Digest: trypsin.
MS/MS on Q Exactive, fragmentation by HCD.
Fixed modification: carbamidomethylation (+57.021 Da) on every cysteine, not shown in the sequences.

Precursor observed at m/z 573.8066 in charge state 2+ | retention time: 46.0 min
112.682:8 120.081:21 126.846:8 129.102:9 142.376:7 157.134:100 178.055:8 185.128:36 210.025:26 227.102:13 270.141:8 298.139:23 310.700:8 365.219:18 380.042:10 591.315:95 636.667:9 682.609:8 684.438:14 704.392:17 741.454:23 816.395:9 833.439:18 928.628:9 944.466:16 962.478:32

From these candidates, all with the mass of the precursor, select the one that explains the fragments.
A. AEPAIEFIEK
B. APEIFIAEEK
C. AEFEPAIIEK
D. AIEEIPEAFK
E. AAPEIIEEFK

D, namely AIEEIPEAFK. Matched b and y ions per candidate: 1 for A, 1 for B, 0 for C, 6 for D and 0 for E.

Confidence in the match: 99%
Fragment assignments: 365.22 = y(3), 591.32 = y(5), 704.39 = y(6), 833.44 = y(7), 962.48 = y(8), 185.13 = b(2), 129.10 = y(1)-H2O, 944.47 = y(8)-H2O, 157.13 = a(2), 227.10 = PE internal, 298.14 = PEA internal, 120.08 = immonium F